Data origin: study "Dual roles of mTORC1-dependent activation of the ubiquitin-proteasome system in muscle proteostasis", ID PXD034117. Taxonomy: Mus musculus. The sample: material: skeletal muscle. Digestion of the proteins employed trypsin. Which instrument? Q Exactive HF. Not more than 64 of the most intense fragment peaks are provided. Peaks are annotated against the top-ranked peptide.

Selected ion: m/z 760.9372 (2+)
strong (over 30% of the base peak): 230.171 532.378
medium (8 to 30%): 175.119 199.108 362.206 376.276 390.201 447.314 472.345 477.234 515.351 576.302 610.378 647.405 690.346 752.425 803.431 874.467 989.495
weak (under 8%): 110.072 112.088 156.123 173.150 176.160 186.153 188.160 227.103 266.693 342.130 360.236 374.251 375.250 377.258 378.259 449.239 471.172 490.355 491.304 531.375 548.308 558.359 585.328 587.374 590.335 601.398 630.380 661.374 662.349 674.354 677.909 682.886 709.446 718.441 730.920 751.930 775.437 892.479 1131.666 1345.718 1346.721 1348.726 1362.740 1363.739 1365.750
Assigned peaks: imm R-17 112.088 | y1 175.119 | tag ion 230.171 | a1 362.206 | b1 390.201 | a2 449.239 | b2 477.234 | y2-17 515.351 | y2 532.378 | a3 548.308 | b3 576.302 | y3-17 630.380 | y3 647.405 | a4 662.349 | b4 690.346 | y4 718.441 | p-18^2 751.930 | p-17^2 752.425 | a5 775.437 | b5 803.431 | b6 874.467 | b7 989.495 | y8 1131.666
Best hit: [TMT6plex]-C[Carbamidomethyl]SVNLAN[Deamidated]K[TMT6plex]R
How sure: high, 99%
Modifications: a TMT 6/10/11-plex tag on the N-terminus, carbamidomethylation on C1, deamidation on N7 and a TMT 6/10/11-plex tag on K8 | Error: +3.4 ppm | Intensity explained: 65% | Backbone bonds with an ion: 8 of 8 | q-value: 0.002 | Protein match: Four and a half LIM domains protein 1 (Fhl1, P97447) | Residues: 255-263 | Observed mass: 1519.860 Da